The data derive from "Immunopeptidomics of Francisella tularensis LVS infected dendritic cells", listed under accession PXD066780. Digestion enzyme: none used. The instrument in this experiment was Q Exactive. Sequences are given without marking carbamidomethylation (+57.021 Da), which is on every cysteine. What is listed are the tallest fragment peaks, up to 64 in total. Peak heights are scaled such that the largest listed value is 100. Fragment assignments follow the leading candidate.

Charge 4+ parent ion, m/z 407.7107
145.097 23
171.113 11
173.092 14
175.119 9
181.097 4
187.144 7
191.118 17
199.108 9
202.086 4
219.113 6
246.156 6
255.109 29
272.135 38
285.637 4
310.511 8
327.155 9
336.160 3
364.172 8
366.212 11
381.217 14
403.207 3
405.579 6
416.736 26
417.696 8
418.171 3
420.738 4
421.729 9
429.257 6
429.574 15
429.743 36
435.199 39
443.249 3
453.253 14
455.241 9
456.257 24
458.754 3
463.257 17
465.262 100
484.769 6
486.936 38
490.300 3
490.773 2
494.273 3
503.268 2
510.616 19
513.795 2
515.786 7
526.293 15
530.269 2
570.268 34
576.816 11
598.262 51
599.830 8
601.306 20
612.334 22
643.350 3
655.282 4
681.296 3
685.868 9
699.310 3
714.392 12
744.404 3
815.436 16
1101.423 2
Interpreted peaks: 246.156: y2 +RA, 366.212: y6(2+), 416.736: y7(2+) +T, 465.262: y8(2+) +P, 310.511: y8(3+), 515.786: y9(2+) +T, 272.135: b2 +DR, 435.199: b3 +Y, 598.262: b4 +Y, 699.310: b5 +T, 601.306: y5-NH3, 714.392: y6-NH3, 815.436: y7-NH3, 456.257: y8-H2O(2+), 255.109: b2-NH3, 418.171: b3-NH3, 681.296: b5-H2O, 570.268: a4, 403.207: parent-H2O(4+), 171.113: int TP-CO, 181.097: int TP-H2O, 199.108: int TP
Peptide candidates:
  DRYYTPTISRERA	99%
Elemental formula: C70H110N22O23
Monoisotopic mass: 1626.8114 Da
Mass error: +1.4 ppm
Backbone bonds with an ion: 7 of 12
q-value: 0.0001
Protein match: Proteasome subunit beta type-2 (Psmb2, Q9R1P3)
Position in protein: 144-156
Order not fixed by the main ion series: D1-R2, I8-E11, R12-A13